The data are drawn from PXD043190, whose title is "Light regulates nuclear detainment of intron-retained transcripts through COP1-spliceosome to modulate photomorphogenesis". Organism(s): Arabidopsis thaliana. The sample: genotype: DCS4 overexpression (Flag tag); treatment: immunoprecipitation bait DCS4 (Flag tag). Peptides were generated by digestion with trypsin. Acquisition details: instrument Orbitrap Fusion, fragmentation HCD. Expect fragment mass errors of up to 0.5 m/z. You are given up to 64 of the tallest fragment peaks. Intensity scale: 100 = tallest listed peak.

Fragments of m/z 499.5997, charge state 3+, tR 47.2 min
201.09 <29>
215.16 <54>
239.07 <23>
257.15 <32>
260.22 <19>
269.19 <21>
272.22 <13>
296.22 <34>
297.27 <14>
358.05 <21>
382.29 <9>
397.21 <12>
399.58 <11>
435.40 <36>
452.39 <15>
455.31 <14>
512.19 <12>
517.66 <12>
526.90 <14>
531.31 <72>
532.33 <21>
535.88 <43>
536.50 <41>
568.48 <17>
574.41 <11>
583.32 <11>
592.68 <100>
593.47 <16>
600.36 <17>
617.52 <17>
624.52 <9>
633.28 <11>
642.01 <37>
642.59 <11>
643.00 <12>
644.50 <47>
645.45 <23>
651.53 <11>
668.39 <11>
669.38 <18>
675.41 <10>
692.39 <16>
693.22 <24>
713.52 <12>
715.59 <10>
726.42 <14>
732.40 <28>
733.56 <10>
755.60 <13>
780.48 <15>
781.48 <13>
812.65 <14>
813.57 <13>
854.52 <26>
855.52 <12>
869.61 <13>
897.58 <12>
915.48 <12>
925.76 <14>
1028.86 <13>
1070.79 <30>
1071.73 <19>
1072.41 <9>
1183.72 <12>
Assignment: ITVLGGSHGGFLTTH
Confidence: 99%
Elemental formula: C67H105N19O20
Precursor mass error: -0.7 ppm
Intensity explained: 34%
Cleavages seen: 8 of 14
Cleavage: one end was not made by the enzyme
Order not shown by the fragments: G5-S7, G10-T13, T14-H15
Interpreted peaks: 257.15 = y2; 675.41 = y6; 732.40 = y7; 435.40 = y8^2+; 535.88 = y11^2+; 1183.72 = y12; 592.68 = y12^2+; 642.01 = y13^2+; 692.39 = y14^2+; 215.16 = b2; 600.36 = y5-H2O; 526.90 = y11-H2O^2+; 296.22 = b3-H2O; 733.56 = y7 isotope